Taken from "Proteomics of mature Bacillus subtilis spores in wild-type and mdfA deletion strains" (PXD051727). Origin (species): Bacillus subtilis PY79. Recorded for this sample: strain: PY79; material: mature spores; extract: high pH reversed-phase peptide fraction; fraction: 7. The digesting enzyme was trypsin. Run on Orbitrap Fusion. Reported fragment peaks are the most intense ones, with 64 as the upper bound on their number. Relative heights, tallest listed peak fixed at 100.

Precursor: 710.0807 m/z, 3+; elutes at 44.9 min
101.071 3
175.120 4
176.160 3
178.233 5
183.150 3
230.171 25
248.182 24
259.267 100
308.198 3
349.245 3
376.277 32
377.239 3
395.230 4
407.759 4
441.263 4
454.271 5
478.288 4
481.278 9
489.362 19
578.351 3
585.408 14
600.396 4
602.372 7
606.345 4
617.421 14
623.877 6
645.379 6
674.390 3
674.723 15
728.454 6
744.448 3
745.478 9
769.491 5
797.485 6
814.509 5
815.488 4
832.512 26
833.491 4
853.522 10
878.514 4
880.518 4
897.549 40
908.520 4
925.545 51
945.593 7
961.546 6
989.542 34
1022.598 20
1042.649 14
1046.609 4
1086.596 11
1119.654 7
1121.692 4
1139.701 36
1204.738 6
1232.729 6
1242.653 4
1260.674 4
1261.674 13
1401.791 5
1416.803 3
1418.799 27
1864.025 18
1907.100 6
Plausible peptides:
#1 [TMT6plex]-RLNM[Oxidation]TQPPLSQQIK[TMT6plex] (prob. 0.99)
Mods: a TMT 6/10/11-plex tag on the N-terminus, oxidation on M4 and a TMT 6/10/11-plex tag on K14 | Monoisotopic mass: 2127.2240 Da | Mass error: -1.7 ppm | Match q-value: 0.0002 | Protein match: HTH-type transcriptional regulator AlsR (alsR, Q04778) | Location: 24-37 | Stretches of unproven order: R1-Q6
Ion assignments:
376.277  y1
489.362  y2
617.421  y3
745.478  y4
832.512  y5
945.593  y6
1042.649  y7
1139.701  y8
989.542  b6
1086.596  b7
600.396  y3-NH3
728.454  y4-NH3
814.509  y5-H2O
815.488  y5-NH3
1121.692  y8-H2O
797.485  b5-CH4SO
925.545  b6-CH4SO
1022.598  b7-CH4SO
1119.654  b8-CH4SO
1232.729  b9-CH4SO
585.408  a3
961.546  a6
308.198  int(PPL)
395.230  int(PPLS)
101.071  immonium Q
230.171  intact tag